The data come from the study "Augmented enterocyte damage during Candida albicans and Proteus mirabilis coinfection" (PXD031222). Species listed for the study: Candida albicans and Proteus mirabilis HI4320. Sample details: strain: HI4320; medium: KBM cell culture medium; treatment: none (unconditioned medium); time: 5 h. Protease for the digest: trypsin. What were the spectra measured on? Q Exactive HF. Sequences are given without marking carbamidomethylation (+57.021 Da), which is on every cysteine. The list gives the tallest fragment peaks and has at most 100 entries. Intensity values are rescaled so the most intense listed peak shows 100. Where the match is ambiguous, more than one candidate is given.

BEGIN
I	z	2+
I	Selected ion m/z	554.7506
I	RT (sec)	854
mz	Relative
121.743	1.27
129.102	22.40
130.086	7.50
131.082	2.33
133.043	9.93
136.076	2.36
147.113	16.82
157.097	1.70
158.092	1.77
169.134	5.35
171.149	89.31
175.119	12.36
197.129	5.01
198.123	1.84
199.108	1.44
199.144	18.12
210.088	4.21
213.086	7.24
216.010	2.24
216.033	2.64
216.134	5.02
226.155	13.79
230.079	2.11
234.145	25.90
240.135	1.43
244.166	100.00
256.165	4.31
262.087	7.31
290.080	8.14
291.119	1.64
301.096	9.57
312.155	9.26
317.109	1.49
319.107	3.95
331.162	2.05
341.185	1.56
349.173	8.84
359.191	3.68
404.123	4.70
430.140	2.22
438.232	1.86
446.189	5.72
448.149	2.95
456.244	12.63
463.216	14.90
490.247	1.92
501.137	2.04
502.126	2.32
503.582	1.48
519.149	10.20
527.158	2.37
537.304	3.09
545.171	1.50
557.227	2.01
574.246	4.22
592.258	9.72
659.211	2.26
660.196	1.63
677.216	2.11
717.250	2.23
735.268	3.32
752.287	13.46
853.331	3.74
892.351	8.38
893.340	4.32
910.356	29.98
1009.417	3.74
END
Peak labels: 147.11: y1 +K; 234.15: y2 +S; 349.17: y3 +D; 463.22: y4 +N; 592.26: y5 +E; 752.29: y6 +C; 853.33: y7 +T; 910.36: y8 +G; 1009.42: y9 +V; 199.14: b2 +VV; 256.17: b3 +G; 129.10: y1-H2O; 130.09: y1-NH3; 216.13: y2-H2O; 331.16: y3-H2O; 446.19: y4-NH3; 574.25: y5-H2O; 735.27: y6-NH3; 892.35: y8-H2O; 171.15: a2; 157.10: VG internal; 230.08: ND internal; 262.09: TC internal; 290.08: CE internal; 301.10: GTC-H2O internal; 317.11: NDS internal; 319.11: GTC internal; 404.12: CEN internal; 448.15: GTCE internal; 519.15: CEND internal; 133.04: immonium C(cam)
Leading candidate: VVGTCENDSK
P(correct): 0.99
PTMs: only the fixed ones
Monoisotopic mass: 1107.4866 Da
Matched intensity: 61%
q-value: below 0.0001
Measured neutral mass: 1107.487 Da